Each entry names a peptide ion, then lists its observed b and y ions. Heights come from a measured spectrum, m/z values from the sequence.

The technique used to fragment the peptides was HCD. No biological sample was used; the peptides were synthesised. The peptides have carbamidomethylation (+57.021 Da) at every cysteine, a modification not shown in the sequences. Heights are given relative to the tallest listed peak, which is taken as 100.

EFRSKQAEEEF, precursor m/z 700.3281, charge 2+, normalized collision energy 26
166.086[13] [y1]
277.118[22] [b2]
295.129[7] [y2]
388.706[1] [b6(2+)]
424.171[6] [y3]
424.225[2] [b7(2+)]
433.219[7] [b3]
488.746[11] [b8(2+)]
520.251[1] [b4]
553.267[34] [b9(2+)]
562.273[4] [y9(2+)]
617.789[100] [b10(2+)]
624.251[4] [y5]
635.807[31] [y10(2+)]
648.346[13] [b5]
752.310[4] [y6]
776.405[16] [b6]
847.442[12] [b7]
880.405[1] [y7]
967.437[2] [y8]
976.485[20] [b8]
1105.527[13] [b9]
1123.538[1] [y9]
1234.570[2] [b10]

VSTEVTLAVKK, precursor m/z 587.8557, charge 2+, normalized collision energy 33
147.113[37] [y1]
187.108[39] [b2]
275.208[37] [y2]
374.276[19] [y3]
417.198[20] [b4]
445.313[31] [y4]
494.806[36] [y9(2+)]
538.322[36] [y10(2+)]
558.397[27] [y5]
659.445[100] [y6]
758.513[98] [y7]
887.556[53] [y8]
988.604[67] [y9]
1075.636[56] [y10]

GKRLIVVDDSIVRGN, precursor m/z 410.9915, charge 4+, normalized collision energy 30
133.061[10] [y1]
256.181[4] [b7(3+)]
334.234[8] [b6(2+)]
346.183[16] [y3]
383.769[9] [b7(2+)]
441.282[23] [b8(2+)]
445.252[100] [y4]
498.795[16] [b9(2+)]
542.311[11] [b10(2+)]
558.336[16] [y5]
568.393[9] [b5]
667.461[17] [b6]
766.530[7] [b7]

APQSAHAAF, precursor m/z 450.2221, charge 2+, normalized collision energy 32
166.086[82] [y1]
169.097[17] [b2]
237.123[14] [y2]
296.646[100] [b6(2+)]
308.160[5] [y3]
332.164[63] [b7(2+)]
367.683[5] [b8(2+)]
384.188[5] [b4]
414.704[59] [y8(2+)]
445.219[15] [y4]
592.284[18] [b6]
603.289[26] [y6]
663.321[13] [b7]
731.347[22] [y7]
828.400[7] [y8]

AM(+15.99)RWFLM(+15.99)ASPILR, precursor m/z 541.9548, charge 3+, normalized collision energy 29
175.119[7] [y1]
219.080[7] [b2]
249.674[18] [y4(2+)]
281.134[2] [b4(2+)]
288.203[4] [y2]
293.190[6] [y5(2+)]
354.668[7] [b5(2+)]
375.181[3] [b3]
401.287[5] [y3]
402.226[8] [y7(2+)]
411.210[15] [b6(2+)]
458.768[5] [y8(2+)]
484.728[29] [b7(2+)]
498.340[100] [y4]
520.246[14] [b8(2+)]
561.260[5] [b4]
563.762[7] [b9(2+)]
585.372[30] [y5]
656.409[50] [y6]
703.392[7] [y11(2+)]
708.329[19] [b5]
776.910[3] [y12(2+)]
803.444[19] [y7]
821.413[18] [b6]
916.528[3] [y8]
968.448[3] [b7]
1039.485[2] [b8]
1126.517[2] [b9]

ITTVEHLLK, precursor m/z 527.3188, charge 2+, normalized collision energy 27
147.113[10] [y1]
215.139[36] [b2]
260.197[6] [y2]
316.187[1] [b3]
373.281[3] [y3]
420.253[30] [y7(2+)]
470.777[36] [y8(2+)]
510.340[8] [y4]
639.382[20] [y5]
681.357[6] [b6]
738.451[25] [y6]
794.441[9] [b7]
839.499[100] [y7]
907.525[5] [b8]
940.546[48] [y8]

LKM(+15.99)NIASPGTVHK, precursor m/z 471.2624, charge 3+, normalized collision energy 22
147.113[4] [y1]
242.186[4] [b2]
284.172[4] [y2]
308.678[9] [b5(2+)]
319.685[95] [y6(2+)]
344.197[21] [b6(2+)]
363.201[34] [y7(2+)]
387.713[24] [b7(2+)]
398.719[5] [y8(2+)]
436.239[2] [b8(2+)]
484.288[2] [y4]
503.265[5] [b4]
541.309[15] [y5]
585.800[12] [y11(2+)]
616.349[10] [b5]
633.337[5] [b12(2+)]
638.362[100] [y6]
649.848[5] [y12(2+)]
687.386[17] [b6]
725.394[62] [y7]
774.418[31] [b7]
796.431[12] [y8]

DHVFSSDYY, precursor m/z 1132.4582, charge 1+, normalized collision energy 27
253.093[67] [b2]
345.145[3] [y2]
352.162[100] [b3]
460.171[1] [y3]
499.230[34] [b4]
547.203[1] [y4]
586.262[15] [b5]
634.235[1] [y5]
673.294[6] [b6]
781.304[7] [y6]
788.321[41] [b7]
880.372[3] [y7]
951.384[25] [b8]
1017.431[4] [y8]

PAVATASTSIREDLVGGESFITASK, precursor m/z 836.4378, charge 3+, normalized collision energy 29
147.113[18] [y1]
169.097[100] [b2]
234.145[18] [y2]
268.166[69] [b3]
305.182[9] [y3]
339.203[25] [b4]
406.230[23] [y4]
440.250[10] [b5]
511.287[7] [b6]
650.331[9] [b13(2+)]
706.873[10] [b14(2+)]
753.414[7] [y7]
756.407[9] [b15(2+)]
804.915[10] [y15(2+)]
904.973[7] [y17(2+)]
921.466[8] [b19(2+)]
939.478[8] [y9]
955.497[17] [y18(2+)]
996.500[27] [y10]
999.013[32] [y19(2+)]
1034.531[26] [y20(2+)]
1085.055[37] [y21(2+)]
1095.568[8] [y11]
1120.574[61] [y22(2+)]
1170.108[35] [y23(2+)]
1205.627[15] [y24(2+)]

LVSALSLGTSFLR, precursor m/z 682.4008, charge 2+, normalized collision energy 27
175.119[5] [y1]
213.160[30] [b2]
288.203[3] [y2]
300.192[10] [b3]
371.229[21] [b4]
435.271[5] [y3]
484.313[13] [b5]
497.290[4] [y9(2+)]
522.303[9] [y4]
571.345[7] [b6]
576.325[3] [y11(2+)]
623.351[17] [y5]
625.859[2] [y12(2+)]
680.373[93] [y6]
684.429[3] [b7]
741.451[1] [b8]
793.457[37] [y7]
880.489[100] [y8]
993.573[35] [y9]
1064.610[12] [y10]
1151.642[67] [y11]
1250.710[2] [y12]

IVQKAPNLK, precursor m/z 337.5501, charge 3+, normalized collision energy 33
147.113[29] [y1]
213.160[6] [b2]
236.150[3] [y4(2+)]
260.197[24] [y2]
271.668[1] [y5(2+)]
335.716[4] [y6(2+)]
341.218[2] [b3]
374.240[16] [y3]
449.279[1] [y8(2+)]
471.293[100] [y4]
542.330[63] [y5]
670.425[34] [y6]
798.483[4] [y7]